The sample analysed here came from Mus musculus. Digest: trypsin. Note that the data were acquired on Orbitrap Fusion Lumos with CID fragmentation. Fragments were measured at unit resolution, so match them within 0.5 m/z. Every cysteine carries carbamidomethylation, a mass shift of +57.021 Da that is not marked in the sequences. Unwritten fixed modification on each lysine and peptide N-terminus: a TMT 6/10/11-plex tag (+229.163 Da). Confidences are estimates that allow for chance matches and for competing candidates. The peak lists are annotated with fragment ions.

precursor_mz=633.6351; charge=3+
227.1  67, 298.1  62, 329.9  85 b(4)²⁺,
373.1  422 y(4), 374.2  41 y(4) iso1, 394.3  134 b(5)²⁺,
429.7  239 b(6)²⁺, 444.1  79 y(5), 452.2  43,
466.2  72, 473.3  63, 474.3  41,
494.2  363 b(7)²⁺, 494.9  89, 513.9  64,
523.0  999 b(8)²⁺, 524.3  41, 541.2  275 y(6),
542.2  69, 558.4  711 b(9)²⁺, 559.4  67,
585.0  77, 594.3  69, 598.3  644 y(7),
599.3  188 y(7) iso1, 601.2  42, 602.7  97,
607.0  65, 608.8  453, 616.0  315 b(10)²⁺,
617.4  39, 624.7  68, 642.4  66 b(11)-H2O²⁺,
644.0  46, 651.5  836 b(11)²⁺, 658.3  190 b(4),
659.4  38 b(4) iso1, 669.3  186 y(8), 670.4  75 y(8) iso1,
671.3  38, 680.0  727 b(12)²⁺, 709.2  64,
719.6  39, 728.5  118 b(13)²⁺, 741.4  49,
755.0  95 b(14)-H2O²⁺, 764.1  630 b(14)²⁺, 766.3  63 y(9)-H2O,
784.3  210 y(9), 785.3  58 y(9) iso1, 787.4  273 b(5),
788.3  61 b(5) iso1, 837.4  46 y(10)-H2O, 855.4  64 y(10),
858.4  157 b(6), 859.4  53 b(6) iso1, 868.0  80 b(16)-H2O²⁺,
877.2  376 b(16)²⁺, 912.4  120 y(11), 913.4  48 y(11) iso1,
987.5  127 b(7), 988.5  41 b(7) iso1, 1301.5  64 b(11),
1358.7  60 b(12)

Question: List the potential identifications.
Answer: {"SNQVEAEGADAGPAPEAG": 0.99}

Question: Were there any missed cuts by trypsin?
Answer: Zero.

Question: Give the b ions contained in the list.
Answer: b4, b5, b6, b7, b8, b9, b10, b11, b12, b13, b14 and b16.

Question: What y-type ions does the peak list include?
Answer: y4, y5, y6, y7, y8, y9, y10 and y11.

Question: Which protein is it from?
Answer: Peripherin-2 (Prph2, P15499), residues 329 to 346.